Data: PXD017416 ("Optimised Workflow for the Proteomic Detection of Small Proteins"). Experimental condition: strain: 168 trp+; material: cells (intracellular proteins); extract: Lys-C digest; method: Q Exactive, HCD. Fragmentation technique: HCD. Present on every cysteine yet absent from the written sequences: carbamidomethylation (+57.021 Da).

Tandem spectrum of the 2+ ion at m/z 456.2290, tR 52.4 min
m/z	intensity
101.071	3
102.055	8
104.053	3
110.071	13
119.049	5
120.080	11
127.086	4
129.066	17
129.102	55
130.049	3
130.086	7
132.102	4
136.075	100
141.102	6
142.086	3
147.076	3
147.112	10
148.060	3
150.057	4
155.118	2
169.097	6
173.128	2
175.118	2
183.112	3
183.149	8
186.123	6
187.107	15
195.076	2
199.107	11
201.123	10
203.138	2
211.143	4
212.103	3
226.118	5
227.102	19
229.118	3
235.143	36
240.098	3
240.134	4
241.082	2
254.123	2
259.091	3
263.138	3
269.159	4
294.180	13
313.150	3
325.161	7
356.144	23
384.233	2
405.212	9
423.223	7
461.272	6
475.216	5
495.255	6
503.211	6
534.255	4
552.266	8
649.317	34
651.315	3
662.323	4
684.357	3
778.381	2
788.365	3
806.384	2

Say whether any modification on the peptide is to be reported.
No reportable modification.

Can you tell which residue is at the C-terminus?
K, lysine.

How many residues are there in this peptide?
Number of residues: 7.

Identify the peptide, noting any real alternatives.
{"VYPEEFK": 0.98}

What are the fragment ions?
m/z 136.075: immonium Y
m/z 129.102: y1-H2O
m/z 235.143: a2
m/z 649.317: y5
m/z 356.144: int PEE
m/z 227.102: int PE
m/z 294.180: y2
m/z 120.080: immonium F
m/z 199.107: int PE-CO
m/z 147.112: y1
m/z 405.212: y3-H2O
m/z 102.055: immonium E
m/z 552.266: y4
m/z 423.223: y3
m/z 325.161: y5²⁺
m/z 130.086: y1-NH3
m/z 503.211: int PEEF
m/z 534.255: y4-H2O
m/z 259.091: int EE
m/z 263.138: b2
m/z 241.082: int EE-H2O

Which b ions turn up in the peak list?
b2.

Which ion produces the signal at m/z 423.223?
The peak at m/z 423.223 is y3: the last 3 residues (EFK), charge 1+.